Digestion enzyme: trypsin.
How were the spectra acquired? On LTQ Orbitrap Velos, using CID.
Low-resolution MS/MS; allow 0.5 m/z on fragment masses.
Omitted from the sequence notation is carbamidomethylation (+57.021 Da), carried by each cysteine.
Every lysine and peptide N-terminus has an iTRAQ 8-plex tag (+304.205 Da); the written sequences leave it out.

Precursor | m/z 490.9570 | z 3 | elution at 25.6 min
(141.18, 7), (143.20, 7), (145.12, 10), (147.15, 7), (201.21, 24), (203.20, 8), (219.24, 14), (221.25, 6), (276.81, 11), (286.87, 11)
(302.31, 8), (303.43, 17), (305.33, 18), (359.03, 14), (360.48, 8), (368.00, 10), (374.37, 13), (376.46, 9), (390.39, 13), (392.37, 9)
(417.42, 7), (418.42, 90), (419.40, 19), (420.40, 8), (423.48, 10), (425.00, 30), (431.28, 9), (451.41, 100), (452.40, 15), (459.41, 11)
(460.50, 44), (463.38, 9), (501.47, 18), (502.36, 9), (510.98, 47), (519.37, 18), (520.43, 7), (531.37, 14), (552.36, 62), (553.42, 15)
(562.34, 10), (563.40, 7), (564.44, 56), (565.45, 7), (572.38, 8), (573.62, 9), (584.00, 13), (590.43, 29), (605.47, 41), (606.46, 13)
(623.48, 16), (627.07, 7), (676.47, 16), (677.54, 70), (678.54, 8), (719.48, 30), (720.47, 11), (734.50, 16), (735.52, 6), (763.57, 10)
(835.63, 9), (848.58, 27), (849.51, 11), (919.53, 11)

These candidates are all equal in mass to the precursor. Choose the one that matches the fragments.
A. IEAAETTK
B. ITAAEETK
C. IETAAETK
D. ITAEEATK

D, ITAEEATK.

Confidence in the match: 99%
Peak identities: 276.81 -> y2²⁺ | 360.48 -> b4²⁺ | 390.39 -> a1 | 418.42 -> b1 | 419.40 -> b1 M+1 | 425.00 -> b5²⁺ | 451.41 -> y1 | 452.40 -> y1 M+1 | 460.50 -> b6²⁺ | 510.98 -> b7²⁺ | 519.37 -> b2 | 520.43 -> b2 M+1 | 552.36 -> y2 | 553.42 -> y2 M+1 | 572.38 -> b3-H2O | 590.43 -> b3 | 605.47 -> y3-H2O | 623.48 -> y3 | 719.48 -> b4 | 720.47 -> b4 M+1 | 734.50 -> y4-H2O | 848.58 -> b5 | 849.51 -> b5 M+1 | 919.53 -> b6